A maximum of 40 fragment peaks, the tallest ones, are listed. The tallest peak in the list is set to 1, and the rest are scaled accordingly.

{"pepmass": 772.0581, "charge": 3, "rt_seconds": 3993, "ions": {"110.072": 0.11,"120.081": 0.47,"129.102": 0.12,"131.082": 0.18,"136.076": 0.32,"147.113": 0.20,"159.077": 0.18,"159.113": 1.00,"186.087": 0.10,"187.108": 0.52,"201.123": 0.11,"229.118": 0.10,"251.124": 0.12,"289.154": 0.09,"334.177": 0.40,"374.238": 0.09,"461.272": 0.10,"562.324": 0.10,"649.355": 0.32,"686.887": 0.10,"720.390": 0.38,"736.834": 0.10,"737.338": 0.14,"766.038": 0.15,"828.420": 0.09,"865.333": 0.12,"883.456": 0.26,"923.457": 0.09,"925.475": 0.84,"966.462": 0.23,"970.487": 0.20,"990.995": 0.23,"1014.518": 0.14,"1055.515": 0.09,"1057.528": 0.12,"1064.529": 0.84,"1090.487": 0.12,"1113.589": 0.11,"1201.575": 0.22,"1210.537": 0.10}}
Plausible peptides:
1) SVFMPRPQAVGSSSYASTSGGLK, probability 0.99
Modifications: none | Chemical formula: C100H160N28O33S | Monoisotopic mass: 2313.1423 Da | Mass error: +4.4 ppm | Neutral mass: 2313.152 Da
What each peak is: 147.113: y1 +K; 159.113: y3++ +GL; 374.238: y4 +G; 461.272: y5 +S; 562.324: y6 +T; 649.355: y7 +S; 720.390: y8 +A; 883.456: y9 +Y; 970.487: y10 +S; 1201.575: y13 +GSS; 925.475: y19++; 990.995: y20++ +M; 1064.529: y21++ +F; 187.108: b2 +SV; 334.177: b3 +F; 1014.518: b9; 1113.589: b10 +V; 129.102: y1-H2O; 1055.515: y21-H2O++; 131.082: int AS-CO; 159.077: int AS; 120.081: Imm-F; 136.076: Imm-Y

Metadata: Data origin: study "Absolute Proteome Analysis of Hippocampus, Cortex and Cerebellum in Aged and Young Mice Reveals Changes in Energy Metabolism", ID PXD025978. The sample was obtained from Mus musculus. Experimental condition: strain: C57BL/10J; extract: SDS lysate, MED FASP LysC and trypsin digest. The digestion used trypsin. Measured on Q Exactive HF (HCD).